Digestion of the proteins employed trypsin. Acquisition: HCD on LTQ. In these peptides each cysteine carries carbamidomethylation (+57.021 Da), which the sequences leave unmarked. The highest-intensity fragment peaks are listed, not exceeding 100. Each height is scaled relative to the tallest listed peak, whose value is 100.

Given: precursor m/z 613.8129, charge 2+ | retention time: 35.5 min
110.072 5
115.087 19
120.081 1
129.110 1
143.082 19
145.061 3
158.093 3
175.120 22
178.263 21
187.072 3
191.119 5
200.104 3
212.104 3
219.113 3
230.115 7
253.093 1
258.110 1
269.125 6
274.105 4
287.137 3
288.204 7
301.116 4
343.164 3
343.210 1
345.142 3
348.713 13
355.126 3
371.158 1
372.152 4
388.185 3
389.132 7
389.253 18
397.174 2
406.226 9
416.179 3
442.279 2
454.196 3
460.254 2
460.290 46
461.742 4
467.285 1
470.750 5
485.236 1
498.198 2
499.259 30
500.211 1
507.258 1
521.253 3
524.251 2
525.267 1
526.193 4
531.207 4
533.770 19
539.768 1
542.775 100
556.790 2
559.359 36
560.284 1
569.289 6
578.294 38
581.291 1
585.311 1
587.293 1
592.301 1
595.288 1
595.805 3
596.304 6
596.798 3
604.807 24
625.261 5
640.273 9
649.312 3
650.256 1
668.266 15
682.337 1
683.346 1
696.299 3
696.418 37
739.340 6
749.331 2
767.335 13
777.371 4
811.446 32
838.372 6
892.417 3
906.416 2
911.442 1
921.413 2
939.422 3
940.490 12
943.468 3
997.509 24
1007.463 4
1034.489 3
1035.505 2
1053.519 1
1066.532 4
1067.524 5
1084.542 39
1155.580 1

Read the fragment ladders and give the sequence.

The neutral mass calculated from the precursor m/z 613.8129 and charge 2+ is 1225.611 Da.

Beginning at water plus a proton (19.018), read the y ions from the C-terminus:
y1 175.120: +156.102 = R
y2 288.204: +113.084 = L/I
y3 389.253: +101.049 = T
y4 460.290: +71.037 = A
y5 559.359: +99.069 = V
y6 696.418: +137.059 = H
y7 811.446: +115.028 = D
y8 940.490: +129.044 = E
y9 997.509: +57.019 = G
y10 1084.542: +87.033 = S
y11 1155.580: +71.038 = A
From the end of the y ladder to the whole peptide (MH+): 71.04 = A

b series (read from the N-terminus; start 1.007, a proton):
b2 143.082: +142.075 = perhaps A + A
b3 230.115: +87.033 = S
b4 287.137: +57.022 = G
b5 416.179: +129.042 = E
b6 531.207: +115.028 = D
b7 668.266: +137.059 = H
b8 767.335: +99.069 = V
b9 838.372: +71.037 = A
b10 939.422: +101.050 = T
Final b -> MH+ less water: 269.19 = a gap that fits L/I + R (order open)

The peptide AASGEDHVATLR is the match, with a theoretical mass of 1225.605 Da. Note that the steps do not separate L from I.

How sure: near certain, 99%
What each peak is: {"y10(2+)": 542.775, "y4": 460.290, "y10": 1084.542, "y11(2+)": 578.294, "y6": 696.418, "y5": 559.359, "y7": 811.446, "y9(2+)": 499.259, "y9": 997.509, "prec-18(2+)": 604.807, "y1": 175.120, "a2": 115.087, "b2": 143.082, "y10-18(2+)": 533.770, "y3": 389.253, "b7": 668.266, "b8": 767.335, "y6(2+)": 348.713, "y8": 940.490, "a7": 640.273, "y7(2+)": 406.226, "b3": 230.115, "y2": 288.204, "int(SGED)": 389.132, "b9": 838.372, "y11-18(2+)": 569.289, "b4-18": 269.125, "a8": 739.340, "y8(2+)": 470.750, "imm H": 110.072, "y10-17": 1067.524, "int(SGE)": 274.105, "y8-18(2+)": 461.742, "b6": 531.207, "y10-18": 1066.532, "b5": 416.179, "b11-18": 1034.489, "int(GE)": 187.072, "b3-18": 212.104, "int(ASGE)": 345.142, "a5": 388.185, "int(SG)": 145.061, "y1-17": 158.093, "b10": 939.422, "b4": 287.137, "b8-18": 749.331, "y4-18": 442.279, "b10-18": 921.413, "y11": 1155.580, "b7-18": 650.256, "int(DH)": 253.093}
Further peaks fit a co-eluting peptide: AFTEQQAQM[Oxidation]R/2 at m/z 613.29, with b2 219.113, y4 521.253, y5 649.312, y6 777.371, y7 906.416, y8 1007.463